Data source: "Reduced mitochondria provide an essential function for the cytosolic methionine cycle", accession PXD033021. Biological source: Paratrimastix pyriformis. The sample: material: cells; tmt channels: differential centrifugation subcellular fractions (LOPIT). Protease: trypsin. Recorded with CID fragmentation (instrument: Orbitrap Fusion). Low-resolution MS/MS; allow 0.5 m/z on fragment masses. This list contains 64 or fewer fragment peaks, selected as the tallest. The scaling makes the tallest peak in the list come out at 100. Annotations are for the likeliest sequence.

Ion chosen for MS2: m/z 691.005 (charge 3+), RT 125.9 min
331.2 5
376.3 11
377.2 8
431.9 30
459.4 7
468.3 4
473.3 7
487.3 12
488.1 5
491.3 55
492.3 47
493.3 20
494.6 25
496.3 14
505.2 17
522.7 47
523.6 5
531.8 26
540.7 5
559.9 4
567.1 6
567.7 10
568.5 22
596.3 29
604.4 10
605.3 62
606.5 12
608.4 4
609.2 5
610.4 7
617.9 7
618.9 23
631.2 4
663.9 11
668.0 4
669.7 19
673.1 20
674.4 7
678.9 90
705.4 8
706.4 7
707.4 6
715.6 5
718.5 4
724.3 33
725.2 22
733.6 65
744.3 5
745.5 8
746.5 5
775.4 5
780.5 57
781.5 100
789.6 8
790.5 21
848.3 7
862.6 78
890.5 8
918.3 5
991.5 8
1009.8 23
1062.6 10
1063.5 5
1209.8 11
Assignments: 522.7 y4, 862.6 y7 +PNE, 431.9 y7^2, 1009.8 y8 +M(ox), 848.3 y15^2, 718.5 b4, 890.5 b6 +GD, 1209.8 b9 +TAM(ox), 605.3 b9^2 or b3, 1062.6 b8 or y9-H2O, 523.6 y4 isotope
First choice: (tmt)-FLDLGDTAM(ox)PNEFAER
How sure: 99%
Also possible: none found
PTMs: a TMT 6/10/11-plex tag on the N-terminus and oxidation on M9 | Calculated monoisotopic mass: 2069.9931 Da | Explained intensity: 23% | Backbone bonds with an ion: 6 of 15 | Protein match: Ubiquitinconjugating enzyme subfamily protein (PAPYR_6789, A0ABQ8UK41) | Location: 976-991 | Species: Paratrimastix pyriformis | Precursor neutral mass: 2069.993 Da | Order not shown by the fragments: L2-L4, G5-D6, T7-A8, P10-E12, F13-R16